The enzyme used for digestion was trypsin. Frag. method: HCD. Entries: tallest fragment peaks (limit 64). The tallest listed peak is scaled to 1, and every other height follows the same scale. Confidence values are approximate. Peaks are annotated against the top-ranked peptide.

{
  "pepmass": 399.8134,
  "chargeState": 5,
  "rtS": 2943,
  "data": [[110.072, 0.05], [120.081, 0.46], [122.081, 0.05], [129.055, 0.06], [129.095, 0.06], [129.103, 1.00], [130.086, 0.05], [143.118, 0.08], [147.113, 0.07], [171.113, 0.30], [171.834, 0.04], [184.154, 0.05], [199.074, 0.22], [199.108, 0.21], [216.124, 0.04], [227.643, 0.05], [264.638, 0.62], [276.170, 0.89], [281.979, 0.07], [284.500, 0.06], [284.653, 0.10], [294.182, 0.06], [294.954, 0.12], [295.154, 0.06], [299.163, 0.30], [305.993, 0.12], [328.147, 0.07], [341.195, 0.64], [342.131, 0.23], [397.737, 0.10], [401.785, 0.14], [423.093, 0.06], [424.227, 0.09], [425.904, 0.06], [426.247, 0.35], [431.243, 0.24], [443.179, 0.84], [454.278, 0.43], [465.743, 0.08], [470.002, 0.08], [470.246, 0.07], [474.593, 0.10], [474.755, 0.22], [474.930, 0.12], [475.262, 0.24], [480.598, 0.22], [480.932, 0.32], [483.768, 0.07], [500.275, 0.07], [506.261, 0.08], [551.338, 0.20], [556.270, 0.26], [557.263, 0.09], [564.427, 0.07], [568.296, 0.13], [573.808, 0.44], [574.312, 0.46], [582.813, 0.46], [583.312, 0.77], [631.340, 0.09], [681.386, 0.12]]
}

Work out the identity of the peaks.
{"147.113": "y1", "294.182": "y2", "431.243": "y3", "216.124": "y3^2", "568.296": "y4", "284.653": "y4^2", "681.386": "y5", "341.195": "y5^2", "397.737": "y6^2", "426.247": "y7^2", "284.500": "y7^3", "483.768": "y8^2", "582.813": "y10^2", "480.598": "y12^3", "199.108": "b2", "328.147": "b3", "443.179": "b4", "129.103": "y1-H2O", "130.086": "y1-NH3", "276.170": "y2-H2O", "573.808": "y10-H2O^2", "506.261": "b9-H2O^2", "171.113": "a2", "342.131": "PED internal", "110.072": "imm. H", "120.081": "imm. F", "480.932": "y12^3 M+1", "574.312": "y10-H2O^2 M+1"}

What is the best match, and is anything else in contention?
TPEDIFKPTN(deam)GIIHHFK [99%]

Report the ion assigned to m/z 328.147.
m/z 328.147 is assigned as b3, that is, the first 3 residues (TPE), charge 1+.

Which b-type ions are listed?
b2, b3 and b4.